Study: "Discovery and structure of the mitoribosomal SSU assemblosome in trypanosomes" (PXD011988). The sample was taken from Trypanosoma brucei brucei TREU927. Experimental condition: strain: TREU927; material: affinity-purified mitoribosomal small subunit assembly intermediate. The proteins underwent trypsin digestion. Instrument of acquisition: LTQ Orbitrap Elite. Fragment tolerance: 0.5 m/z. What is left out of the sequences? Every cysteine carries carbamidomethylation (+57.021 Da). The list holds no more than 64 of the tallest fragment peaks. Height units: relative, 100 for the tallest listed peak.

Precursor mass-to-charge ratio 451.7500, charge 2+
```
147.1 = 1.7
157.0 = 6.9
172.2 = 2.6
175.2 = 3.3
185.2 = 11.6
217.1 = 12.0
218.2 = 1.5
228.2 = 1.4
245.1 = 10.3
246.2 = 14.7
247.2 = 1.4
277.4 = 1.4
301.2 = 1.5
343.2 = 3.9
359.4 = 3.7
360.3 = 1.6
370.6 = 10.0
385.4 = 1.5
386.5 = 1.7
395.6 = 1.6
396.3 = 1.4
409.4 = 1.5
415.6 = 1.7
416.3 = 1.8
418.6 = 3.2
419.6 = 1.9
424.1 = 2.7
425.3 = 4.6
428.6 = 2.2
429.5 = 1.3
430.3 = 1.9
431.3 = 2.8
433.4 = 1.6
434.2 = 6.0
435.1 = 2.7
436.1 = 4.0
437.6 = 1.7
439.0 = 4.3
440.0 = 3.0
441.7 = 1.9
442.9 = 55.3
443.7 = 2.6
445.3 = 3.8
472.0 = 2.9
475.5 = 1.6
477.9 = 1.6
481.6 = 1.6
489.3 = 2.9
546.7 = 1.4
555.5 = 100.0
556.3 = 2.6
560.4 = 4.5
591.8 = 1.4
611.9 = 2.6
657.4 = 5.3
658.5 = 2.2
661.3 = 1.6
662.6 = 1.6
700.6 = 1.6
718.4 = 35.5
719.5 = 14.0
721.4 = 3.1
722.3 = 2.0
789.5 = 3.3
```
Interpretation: LAGTAQDVK, 0.99
Chemical formula: C38H67N11O14 | Monoisotopic mass: 901.4869 Da | Bond coverage: 5 of 8 | Protein match: Uncharacterized protein (Tb07.8P12.850, Q57TZ8) | Residues: 438-446
Annotation: prec-H2O^2 at 442.9; y7 at 718.4; y2 at 246.2; y7 iso1 at 719.5; b2 at 185.2; y4^2 at 245.1; b7 at 657.4; y5 at 560.4; y8 at 789.5; y4 at 489.3; b7 iso1 at 658.5